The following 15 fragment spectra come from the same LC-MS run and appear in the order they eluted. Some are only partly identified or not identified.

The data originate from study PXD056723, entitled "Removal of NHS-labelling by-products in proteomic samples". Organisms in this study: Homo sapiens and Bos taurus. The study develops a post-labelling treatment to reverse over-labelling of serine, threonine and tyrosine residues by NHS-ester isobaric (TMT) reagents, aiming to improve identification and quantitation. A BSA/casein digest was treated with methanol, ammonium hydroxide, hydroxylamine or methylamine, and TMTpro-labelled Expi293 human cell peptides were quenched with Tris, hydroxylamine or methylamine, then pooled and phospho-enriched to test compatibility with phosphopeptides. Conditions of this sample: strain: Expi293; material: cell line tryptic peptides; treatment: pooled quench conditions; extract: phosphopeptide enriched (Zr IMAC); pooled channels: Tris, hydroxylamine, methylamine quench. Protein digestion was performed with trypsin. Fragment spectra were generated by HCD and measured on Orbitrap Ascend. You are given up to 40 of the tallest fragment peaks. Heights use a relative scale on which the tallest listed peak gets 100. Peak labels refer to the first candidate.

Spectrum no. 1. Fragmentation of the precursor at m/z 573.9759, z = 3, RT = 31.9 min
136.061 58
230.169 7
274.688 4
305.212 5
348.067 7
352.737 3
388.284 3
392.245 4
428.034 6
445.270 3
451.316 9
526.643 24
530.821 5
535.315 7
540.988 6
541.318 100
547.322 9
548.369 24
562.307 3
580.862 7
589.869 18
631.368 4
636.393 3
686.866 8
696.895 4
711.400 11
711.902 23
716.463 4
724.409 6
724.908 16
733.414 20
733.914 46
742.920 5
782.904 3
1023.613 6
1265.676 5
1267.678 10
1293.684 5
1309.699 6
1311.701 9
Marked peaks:
451.316	y1 +K(tmtpro)
548.369	y2 +P
274.688	y2++
352.737	y3++ +R
530.821	y6++ +LNE
392.245	b1 +(tmtpro)-S
562.307	b3-H3PO4
541.318	p-H3PO4+++
305.212	intact tag
Candidates:
1. (tmtpro)-STS(ph)LNERPK(tmtpro) (prob. 65%)
2. (tmtpro)-ST(ph)SLNERPK(tmtpro) (prob. 30%)

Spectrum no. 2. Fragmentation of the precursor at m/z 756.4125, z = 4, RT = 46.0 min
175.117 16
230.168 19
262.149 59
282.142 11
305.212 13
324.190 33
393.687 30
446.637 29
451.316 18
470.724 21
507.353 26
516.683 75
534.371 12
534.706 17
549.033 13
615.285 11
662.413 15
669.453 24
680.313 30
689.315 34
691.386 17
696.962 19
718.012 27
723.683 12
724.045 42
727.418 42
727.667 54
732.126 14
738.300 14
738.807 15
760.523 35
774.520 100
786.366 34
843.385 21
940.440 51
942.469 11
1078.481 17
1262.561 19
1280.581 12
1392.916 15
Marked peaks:
175.117	y1 +R
262.149	y2 +S
689.315	y6
786.366	y7 +P
393.687	y7++
843.385	y8 +G
940.440	y9 +P
470.724	y9++
738.300	y14++
669.453	b4++
446.637	b4+++
774.520	b6++ +PL
516.683	b6+++
549.033	b7+++ +P
727.418	b12+++
1280.581	y13-H3PO4
282.142	internal PPS
305.212	intact tag
738.807	y14++ M+1
Candidates:
1. (tmtpro)-K(tmtpro)K(tmtpro)PAPLPPSSS(ph)PGPPSQDSR (prob. 65%)
2. (tmtpro)-K(tmtpro)K(tmtpro)PAPLPPSS(ph)SPGPPSQDSR (prob. 10%)
3. (tmtpro)-K(tmtpro)K(tmtpro)PAPLPPS(ph)SSPGPPSQDSR (prob. 10%)
Protein: MICAL-like protein 1 (MICALL1, Q8N3F8)

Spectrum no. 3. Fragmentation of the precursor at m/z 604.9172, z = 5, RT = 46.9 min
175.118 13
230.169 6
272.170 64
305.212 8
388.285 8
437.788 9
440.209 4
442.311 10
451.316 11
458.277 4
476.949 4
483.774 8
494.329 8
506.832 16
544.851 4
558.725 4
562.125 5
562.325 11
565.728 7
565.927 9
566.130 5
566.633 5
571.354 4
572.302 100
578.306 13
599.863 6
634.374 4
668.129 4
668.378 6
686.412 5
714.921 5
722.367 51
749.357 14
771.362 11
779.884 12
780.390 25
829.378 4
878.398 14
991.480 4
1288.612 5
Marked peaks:
451.316	y1 +K(tmtpro)
442.311	y2++ +K(tmtpro)
506.832	y3++ +E
571.354	y4++ +E
599.863	y5++ +G
437.788	b2++ +(tmtpro)-HK(tmtpro)
494.329	b3++ +L
544.851	b4++ +T
634.374	y6-H3PO4++
686.412	b7-H3PO4++
714.921	b8-H3PO4++
305.212	intact tag
Candidates:
1. (tmtpro)-HK(tmtpro)LTVS(ph)DGES(ph)GEEK(tmtpro)K(tmtpro) (prob. 98%)
Chemical formula: C100[13C]28H216N24[15N]8O45P2 | Calculated mass: 3019.5775 Da | Protein: Transcriptional regulator ATRX (ATRX, P46100) | Residues the ladder does not order: H1-K2, V5-S10

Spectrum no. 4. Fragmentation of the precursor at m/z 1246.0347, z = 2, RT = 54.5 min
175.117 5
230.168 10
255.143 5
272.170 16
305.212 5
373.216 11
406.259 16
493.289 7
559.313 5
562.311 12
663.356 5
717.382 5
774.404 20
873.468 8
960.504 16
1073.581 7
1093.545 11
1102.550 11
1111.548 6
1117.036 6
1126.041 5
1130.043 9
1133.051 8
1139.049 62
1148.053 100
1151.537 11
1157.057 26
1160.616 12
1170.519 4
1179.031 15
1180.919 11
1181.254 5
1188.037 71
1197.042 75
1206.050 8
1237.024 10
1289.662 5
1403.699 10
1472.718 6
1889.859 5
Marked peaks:
175.117	y1 +R
272.170	y2 +P
373.216	y3 +T
559.313	y5 +SV
717.382	y7 +GT
774.404	y8 +G
873.468	y9 +V
960.504	y10 +S
1073.581	y11 +L
1160.616	y12 +S
1289.662	y13 +E
1403.699	y14 +N
406.259	b1 +(tmtpro)-T
493.289	b2 +S
255.143	y2-NH3
1472.718	y15-H3PO4
562.311	b3-H3PO4
663.356	b4-H3PO4
1197.042	p-H3PO4++
1237.024	p-H2O++
305.212	intact tag
Candidates:
1. (tmtpro)-TSS(ph)TC(cam)S(ph)NESLSVGGTSVTPR (prob. 80%)
2. (tmtpro)-TSST(ph)C(cam)S(ph)NESLSVGGTSVTPR (prob. 15%)
Protein: TBC1 domain family member 4 (TBC1D4, O60343)

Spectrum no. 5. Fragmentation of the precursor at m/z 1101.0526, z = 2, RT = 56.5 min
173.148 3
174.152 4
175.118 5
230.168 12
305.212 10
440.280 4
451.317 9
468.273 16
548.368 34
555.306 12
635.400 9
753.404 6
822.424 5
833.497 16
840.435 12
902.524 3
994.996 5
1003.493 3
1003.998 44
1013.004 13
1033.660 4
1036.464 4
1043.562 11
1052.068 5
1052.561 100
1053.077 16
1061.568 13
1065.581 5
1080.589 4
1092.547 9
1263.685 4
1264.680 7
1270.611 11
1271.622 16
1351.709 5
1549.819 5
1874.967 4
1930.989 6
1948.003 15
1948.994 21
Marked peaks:
451.317	y1 +K(tmtpro)
548.368	y2 +P
635.400	y3 +S
833.497	y5 +PT
468.273	b1 +(tmtpro)-Y
555.306	b2 +S
753.404	b4 +PT
840.435	b5 +S
902.524	y6-H3PO4
1065.581	y7-H3PO4
1263.685	y9-H3PO4
822.424	b5-H2O
1270.611	b9-H3PO4
440.280	a1
305.212	intact tag
1271.622	b9-H3PO4 M+1
Candidates:
1. (tmtpro)-YSPTSPTYS(ph)PTSPK(tmtpro) (prob. 98%)
Chemical formula: C84[13C]14H152N17[15N]4O33P | Calculated mass: 2200.0950 Da | Residues the ladder does not order: P3-T4, P6-S9, P10-T11

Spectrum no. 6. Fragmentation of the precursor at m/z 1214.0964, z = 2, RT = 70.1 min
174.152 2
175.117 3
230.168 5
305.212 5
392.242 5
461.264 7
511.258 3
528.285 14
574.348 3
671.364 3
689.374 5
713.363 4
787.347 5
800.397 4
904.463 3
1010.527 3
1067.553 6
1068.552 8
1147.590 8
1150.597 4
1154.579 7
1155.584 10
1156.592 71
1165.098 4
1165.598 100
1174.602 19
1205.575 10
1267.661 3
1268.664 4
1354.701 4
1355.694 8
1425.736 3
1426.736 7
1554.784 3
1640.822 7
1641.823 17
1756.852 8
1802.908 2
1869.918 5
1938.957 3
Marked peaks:
175.117	y1 +R
528.285	y6
713.363	y9 +GGA
800.397	y10 +S
1010.527	y12 +PL
1067.553	y13 +G
1154.579	y14 +S
1267.661	y15 +L
1354.701	y16 +S
1425.736	y17 +A
1640.822	y19 +SQ
392.242	b1 +(tmtpro)-S
787.347	b4 +S(ph)ID
511.258	y6-NH3
461.264	b2-H3PO4
574.348	b3-H3PO4
689.374	b4-H3PO4
904.463	b6-H3PO4
1165.098	p-H3PO4++
1205.575	p-NH3++
305.212	intact tag
1068.552	y13 M+1
1155.584	y14 M+1
1268.664	y15 M+1
Candidates:
1. (tmtpro)-SS(ph)IDSQASLSGPLSGGAPGAGAR (prob. 95%)
Chemical formula: C91[13C]7H165N28[15N]2O39P | Calculated mass: 2426.1763 Da | Protein: Coiled-coil domain-containing protein 85C (CCDC85C, A6NKD9) | Residues the ladder does not order: S2-D4, S5-Q6, P12-L13, G15-A17, P18-A22

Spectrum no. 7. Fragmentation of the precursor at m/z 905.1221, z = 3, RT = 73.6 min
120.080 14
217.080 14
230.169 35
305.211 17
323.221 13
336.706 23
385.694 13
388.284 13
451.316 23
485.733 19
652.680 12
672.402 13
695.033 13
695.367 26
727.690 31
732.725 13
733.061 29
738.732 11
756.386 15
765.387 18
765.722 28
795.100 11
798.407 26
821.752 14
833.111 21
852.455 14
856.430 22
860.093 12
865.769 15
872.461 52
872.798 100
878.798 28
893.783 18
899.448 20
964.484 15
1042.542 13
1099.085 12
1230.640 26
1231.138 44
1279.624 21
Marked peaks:
872.461	y13++
385.694	b3++ +(tmtpro)-QRT(ph)
485.733	b5++ +AE
217.080	y2-NH3
672.402	b3-H3PO4
336.706	b3-H3PO4++
899.448	p-NH3+++
120.080	imm F
Candidates:
1. (tmtpro)-QRT(ph)AEAFSDEK(tmtpro)TQIVSNT (prob. 30%)
2. (tmtpro)-QRTAEAFSDEK(tmtpro)TQIVS(ph)NT (prob. 15%)
3. (tmtpro)-QRTAEAFS(ph)DEK(tmtpro)TQIVSNT (prob. 5%)
4. (tmtpro)-QRTAEAFSDEK(tmtpro)T(ph)QIVSNT (prob. 5%)

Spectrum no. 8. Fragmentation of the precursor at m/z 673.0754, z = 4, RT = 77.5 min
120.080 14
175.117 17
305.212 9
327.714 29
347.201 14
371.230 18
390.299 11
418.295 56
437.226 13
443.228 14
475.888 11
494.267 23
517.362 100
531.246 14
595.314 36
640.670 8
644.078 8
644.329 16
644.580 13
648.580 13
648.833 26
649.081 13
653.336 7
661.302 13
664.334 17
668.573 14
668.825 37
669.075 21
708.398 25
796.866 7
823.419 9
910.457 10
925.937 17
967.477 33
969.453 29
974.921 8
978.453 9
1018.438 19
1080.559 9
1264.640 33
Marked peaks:
175.117	y1 +R
347.201	y3 +AT
494.267	y4 +F
595.314	y5 +T
708.398	y6 +L
823.419	y7 +D
910.457	y8 +S
967.477	y9 +G
1080.559	y10 +L
1264.640	y12 +PS
974.921	y18++
1018.438	y19++ +S
418.295	b1 +(tmtpro)-L
517.362	b2 +V
327.714	b3++ +H
371.230	b4++ +S
475.888	b10+++
661.302	b16+++
925.937	y18-H3PO4++
969.453	y19-H3PO4++
664.334	b10-H3PO4++
390.299	a1
648.580	p-H3PO4++++
668.573	p-H2O++++
668.825	p-NH3++++
120.080	imm F
305.212	intact tag
648.833	p-H3PO4++++ M+1
649.081	p-H3PO4++++ M+2
669.075	p-NH3++++ M+1
Candidates:
1. (tmtpro)-LVHSGSGC(cam)RS(ph)PSLGSDLTFATR (prob. 90%)
2. (tmtpro)-LVHSGS(ph)GC(cam)RSPSLGSDLTFATR (prob. 10%)
Chemical formula: C104[13C]7H183N32[15N]2O39PS | Calculated mass: 2688.3016 Da | Residues the ladder does not order: G5-S10, P11-S12, A20-T21

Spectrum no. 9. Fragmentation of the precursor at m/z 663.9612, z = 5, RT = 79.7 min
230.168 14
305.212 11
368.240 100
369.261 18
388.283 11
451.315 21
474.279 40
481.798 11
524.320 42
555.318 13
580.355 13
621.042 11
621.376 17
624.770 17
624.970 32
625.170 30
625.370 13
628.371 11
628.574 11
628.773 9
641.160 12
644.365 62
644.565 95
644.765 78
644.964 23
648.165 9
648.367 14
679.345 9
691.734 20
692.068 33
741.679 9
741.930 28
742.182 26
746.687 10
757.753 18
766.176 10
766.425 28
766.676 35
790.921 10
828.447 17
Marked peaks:
451.315	y1 +K(tmtpro)
368.240	y3++ +QR
474.279	y5++ +PD
369.261	b1++ +(tmtpro)-K(tmtpro)
679.345	b7++
524.320	b5-H3PO4++
644.365	p-H3PO4^5
305.212	intact tag
644.565	p-H3PO4^5 M+1
644.765	p-H3PO4^5 M+2
644.964	p-H3PO4^5 M+3
Candidates:
1. (tmtpro)-K(tmtpro)PSGS(ph)PDLWK(tmtpro)LS(ph)PDQRK(tmtpro) (prob. 85%)
2. (tmtpro)-K(tmtpro)PS(ph)GSPDLWK(tmtpro)LS(ph)PDQRK(tmtpro) (prob. 5%)
Chemical formula: C118[13C]28H241N29[15N]8O44P2 | Calculated mass: 3314.7936 Da | Protein: Chromosome alignment-maintaining phosphoprotein 1 (CHAMP1, Q96JM3) | Residues the ladder does not order: P2-D7, L8-S12, P13-D14, Q15-R16

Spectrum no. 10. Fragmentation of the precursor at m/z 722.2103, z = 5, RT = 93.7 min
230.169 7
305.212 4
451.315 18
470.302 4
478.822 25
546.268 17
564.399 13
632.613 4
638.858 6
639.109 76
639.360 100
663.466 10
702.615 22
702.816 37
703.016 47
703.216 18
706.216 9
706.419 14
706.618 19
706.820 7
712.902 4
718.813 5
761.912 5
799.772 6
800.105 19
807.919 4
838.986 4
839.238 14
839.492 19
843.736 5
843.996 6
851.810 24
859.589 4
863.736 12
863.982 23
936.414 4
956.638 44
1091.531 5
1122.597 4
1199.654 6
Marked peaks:
451.315	y1 +K(tmtpro)
564.399	y2 +I
663.466	y3 +V
859.589	y5 +PV
956.638	y6 +P
478.822	y6++
1091.531	b7
546.268	b7++
807.919	b12++
702.615	p-H3PO4^5
305.212	intact tag
702.816	p-H3PO4^5 M+1
703.016	p-H3PO4^5 M+2
703.216	p-H3PO4^5 M+3
Candidates:
1. (tmtpro)-SNGREQDLPLAEAVRPK(tmtpro)T(ph)PPVVIK(tmtpro) (prob. 90%)
Chemical formula: C139[13C]21H272N37[15N]6O47P | Calculated mass: 3606.0480 Da | Protein: Synapse-associated protein 1 (SYAP1, Q96A49) | Residues the ladder does not order: S1-D7, L8-E12, A13-T18, P20-V21

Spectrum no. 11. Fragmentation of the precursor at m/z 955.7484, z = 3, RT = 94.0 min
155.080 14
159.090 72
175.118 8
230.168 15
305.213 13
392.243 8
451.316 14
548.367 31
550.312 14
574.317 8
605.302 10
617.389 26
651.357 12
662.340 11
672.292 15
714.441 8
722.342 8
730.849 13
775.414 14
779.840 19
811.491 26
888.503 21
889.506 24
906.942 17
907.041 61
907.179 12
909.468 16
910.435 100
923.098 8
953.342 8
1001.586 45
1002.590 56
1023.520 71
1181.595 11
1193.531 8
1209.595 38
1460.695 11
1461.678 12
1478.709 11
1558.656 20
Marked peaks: no ion series assigned
Candidates: no confident match

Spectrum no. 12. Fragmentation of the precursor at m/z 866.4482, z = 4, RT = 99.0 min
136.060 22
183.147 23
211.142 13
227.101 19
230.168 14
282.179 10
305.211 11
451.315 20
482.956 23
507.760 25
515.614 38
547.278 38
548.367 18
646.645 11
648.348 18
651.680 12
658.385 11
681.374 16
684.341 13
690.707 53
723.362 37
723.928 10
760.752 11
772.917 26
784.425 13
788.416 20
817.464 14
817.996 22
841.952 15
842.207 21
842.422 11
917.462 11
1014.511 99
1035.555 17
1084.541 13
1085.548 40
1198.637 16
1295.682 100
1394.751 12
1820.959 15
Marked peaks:
547.278	y5
788.416	y7 +LQ
917.462	y8 +E
1014.511	y9 +P
507.760	y9++
1085.548	y10 +A
1198.637	y11 +I
1295.682	y12 +P
648.348	y12++
1394.751	y13 +V
1820.959	y17
1084.541	b13++
723.362	b13+++
658.385	b3-H3PO4
772.917	b8-H3PO4++
1035.555	b13-H3PO4++
841.952	p-H3PO4++++
183.147	internal PI-CO
211.142	internal PI
227.101	internal PE
282.179	internal PIA
305.211	intact tag
842.207	p-H3PO4++++ M+1
Candidates:
1. (tmtpro)-T(ph)NRSSVK(tmtpro)T(ph)PESIVPIAPELQPSTSR (prob. 30%)
2. (tmtpro)-T(ph)NRSS(ph)VK(tmtpro)TPESIVPIAPELQPSTSR (prob. 15%)
3. (tmtpro)-T(ph)NRS(ph)SVK(tmtpro)TPESIVPIAPELQPSTSR (prob. 15%)
4. (tmtpro)-TNRSS(ph)VK(tmtpro)T(ph)PESIVPIAPELQPSTSR (prob. 15%)

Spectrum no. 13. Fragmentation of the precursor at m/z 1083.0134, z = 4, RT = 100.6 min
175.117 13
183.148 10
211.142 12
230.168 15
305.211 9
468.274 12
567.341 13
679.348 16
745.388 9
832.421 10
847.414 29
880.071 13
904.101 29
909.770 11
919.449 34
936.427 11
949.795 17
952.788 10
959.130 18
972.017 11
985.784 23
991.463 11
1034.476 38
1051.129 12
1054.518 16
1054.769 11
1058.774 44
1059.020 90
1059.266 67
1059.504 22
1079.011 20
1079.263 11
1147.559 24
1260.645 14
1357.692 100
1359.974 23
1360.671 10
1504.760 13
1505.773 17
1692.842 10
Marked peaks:
175.117	y1 +R
745.388	y6
832.421	y7 +S
919.449	y8 +S
1034.476	y9 +D
1147.559	y10 +I
1260.645	y11 +L
1357.692	y12 +P
679.348	y12++
1504.760	y13 +F
1692.842	y15 +ST
468.274	b1 +(tmtpro)-Y
567.341	b2 +V
305.211	intact tag
1505.773	y13 M+1
Candidates:
1. (tmtpro)-YVLGEETTK(tmtpro)SQDS(ph)EEHDSTFPLIDSSSQNQIR (prob. 30%)
2. (tmtpro)-YVLGEETTK(tmtpro)S(ph)QDSEEHDSTFPLIDSSSQNQIR (prob. 25%)
3. (tmtpro)-YVLGEET(ph)TK(tmtpro)SQDSEEHDSTFPLIDSSSQNQIR (prob. 15%)
4. (tmtpro)-YVLGEETT(ph)K(tmtpro)SQDSEEHDSTFPLIDSSSQNQIR (prob. 10%)
Protein: Putative RNA polymerase II subunit B1 CTD phosphatase RPAP2 (RPAP2, Q8IXW5)

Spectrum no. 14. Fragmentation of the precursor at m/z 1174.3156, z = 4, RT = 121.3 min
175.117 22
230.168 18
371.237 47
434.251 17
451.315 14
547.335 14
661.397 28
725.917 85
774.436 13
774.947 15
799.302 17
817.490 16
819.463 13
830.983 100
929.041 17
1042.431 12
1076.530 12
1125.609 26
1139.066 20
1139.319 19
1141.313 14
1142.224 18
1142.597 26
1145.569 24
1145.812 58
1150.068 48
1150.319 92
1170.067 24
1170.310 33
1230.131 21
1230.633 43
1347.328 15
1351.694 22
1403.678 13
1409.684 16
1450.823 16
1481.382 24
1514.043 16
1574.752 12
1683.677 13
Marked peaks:
175.117	y1 +R
371.237	y3 +PV
434.251	b1 +(tmtpro)-E
547.335	b2 +L
661.397	b7++
1450.823	b8 +E
725.917	b8++
774.436	b9++ +P
830.983	b10++ +L
929.041	b12++ +PV
1230.131	b17++
1230.633	b17++ M+1
Candidates:
1. (tmtpro)-ELAEAAK(tmtpro)EPLPVEQDDDIEVIVDETSDHTEETS(ph)PVR (prob. 70%)
2. (tmtpro)-ELAEAAK(tmtpro)EPLPVEQDDDIEVIVDETS(ph)DHTEETSPVR (prob. 5%)
3. (tmtpro)-ELAEAAK(tmtpro)EPLPVEQDDDIEVIVDETSDHTEET(ph)SPVR (prob. 5%)
Protein: Autophagy-related protein 16-1 (ATG16L1, Q676U5)

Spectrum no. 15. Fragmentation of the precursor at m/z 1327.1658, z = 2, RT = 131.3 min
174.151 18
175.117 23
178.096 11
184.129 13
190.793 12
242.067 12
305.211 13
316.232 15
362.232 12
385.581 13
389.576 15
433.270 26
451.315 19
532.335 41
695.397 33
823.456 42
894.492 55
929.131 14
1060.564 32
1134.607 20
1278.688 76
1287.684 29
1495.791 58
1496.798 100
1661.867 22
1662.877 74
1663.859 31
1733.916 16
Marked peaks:
175.117	y1 +R
1495.791	y15
362.232	b1 +(tmtpro)-G
433.270	b2 +A
532.335	b3 +V
695.397	b4 +Y
823.456	b5 +Q
894.492	b6 +A
1661.867	y17-H3PO4
1060.564	b8-H3PO4
305.211	intact tag
1496.798	y15 M+1
Candidates:
1. (tmtpro)-GAVYQAPS(ph)PPPAPVGLGSMAVFR (prob. 90%)
Chemical formula: C112[13C]7H187N28[15N]2O34PS | Calculated mass: 2652.3460 Da | Protein: Isoform 2 of Bifunctional coenzyme A synthase (COASY, Q13057-2) | Residues the ladder does not order: P7-S8, P9-F22